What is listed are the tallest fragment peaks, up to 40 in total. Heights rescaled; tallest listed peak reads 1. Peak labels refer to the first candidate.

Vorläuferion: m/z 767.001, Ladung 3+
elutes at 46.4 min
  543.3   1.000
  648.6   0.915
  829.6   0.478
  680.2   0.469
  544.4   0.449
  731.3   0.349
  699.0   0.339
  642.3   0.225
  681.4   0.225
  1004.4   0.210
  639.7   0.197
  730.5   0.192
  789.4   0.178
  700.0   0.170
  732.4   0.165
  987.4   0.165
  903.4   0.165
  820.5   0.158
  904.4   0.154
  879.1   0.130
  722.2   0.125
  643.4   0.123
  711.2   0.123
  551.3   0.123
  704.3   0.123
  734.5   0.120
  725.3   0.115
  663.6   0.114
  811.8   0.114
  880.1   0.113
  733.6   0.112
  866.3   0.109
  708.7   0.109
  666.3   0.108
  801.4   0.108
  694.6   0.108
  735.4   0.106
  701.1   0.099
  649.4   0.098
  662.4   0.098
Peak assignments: 543.3 b4; 544.4 b4 isotope; 551.3 y4; 642.3 b5; 643.4 b5 isotope; 648.6 y12++; 680.2 y5; 681.4 y5 isotope; 699.0 y13++; 789.4 b6; 829.6 y15++; 879.1 y16++; 903.4 b7; 987.4 b8-NH3; 1004.4 b8
Possible sequences:
  GELY[Phospho]VFNTPSGTSSVETQM[Oxidation]R, 90%
Calculated mass: 2297.9875 Da
Matched intensity: 61%
Cleavages seen: 7 of 19
Organism: Homo sapiens
Termini: one end was not made by the enzyme

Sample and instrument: Sample origin: Homo sapiens. The sample: strain: HEK293 SHP2 knockout; material: cells; genotype: SHP2 C459S/D425A substrate-trapping mutant. Proteolysis: trypsin. Acquired on LTQ Orbitrap Velos with CID. MS2 resolution: low (0.5 m/z tolerance).